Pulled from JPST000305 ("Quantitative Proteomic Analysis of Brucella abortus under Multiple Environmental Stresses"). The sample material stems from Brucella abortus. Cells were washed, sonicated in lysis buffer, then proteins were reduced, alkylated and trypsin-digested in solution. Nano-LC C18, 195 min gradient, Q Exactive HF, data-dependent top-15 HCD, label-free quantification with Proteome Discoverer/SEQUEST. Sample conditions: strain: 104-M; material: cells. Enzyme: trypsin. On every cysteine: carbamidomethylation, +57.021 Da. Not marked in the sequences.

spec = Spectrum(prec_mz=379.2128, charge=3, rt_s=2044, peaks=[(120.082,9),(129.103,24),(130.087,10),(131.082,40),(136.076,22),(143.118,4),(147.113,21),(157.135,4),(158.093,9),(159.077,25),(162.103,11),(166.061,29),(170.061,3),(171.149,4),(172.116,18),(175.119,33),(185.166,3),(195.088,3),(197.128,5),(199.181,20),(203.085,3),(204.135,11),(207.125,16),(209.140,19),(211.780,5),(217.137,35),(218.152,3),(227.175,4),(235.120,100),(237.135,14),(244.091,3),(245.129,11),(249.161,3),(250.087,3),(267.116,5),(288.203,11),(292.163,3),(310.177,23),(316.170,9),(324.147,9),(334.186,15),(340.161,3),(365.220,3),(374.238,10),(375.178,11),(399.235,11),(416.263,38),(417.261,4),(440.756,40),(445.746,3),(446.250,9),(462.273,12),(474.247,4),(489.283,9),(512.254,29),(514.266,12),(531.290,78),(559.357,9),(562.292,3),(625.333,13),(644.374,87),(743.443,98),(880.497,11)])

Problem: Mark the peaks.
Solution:
m/z 175.12: y1 +R
m/z 288.20: y2 +I
m/z 416.26: y3 +Q
m/z 531.29: y4 +D
m/z 644.37: y5 +L
m/z 743.44: y6 +V
m/z 880.50: y7 +H
m/z 440.76: y7++
m/z 489.28: y8++ +P
m/z 159.08: b2 +GT
m/z 158.09: y1-NH3
m/z 399.24: y3-NH3
m/z 514.27: y4-NH3
m/z 375.18: b4-H2O
m/z 474.25: b5-H2O
m/z 131.08: a2
m/z 207.13: internal-PH-CO
m/z 209.14: internal-HV-CO
m/z 235.12: internal-PH
m/z 237.14: internal-HV
m/z 244.09: internal-DQ
m/z 334.19: internal-PHV

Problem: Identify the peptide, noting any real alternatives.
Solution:
- GTPHVLDQIR (high, 99%)

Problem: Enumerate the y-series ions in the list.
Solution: y1, y2, y3, y4, y5, y6, y7 and y8.

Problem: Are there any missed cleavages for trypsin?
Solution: Zero.

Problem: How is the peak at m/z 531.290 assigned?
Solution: Ion y4 is the peak at m/z 531.290: the last 4 residues (DQIR), charge 1+.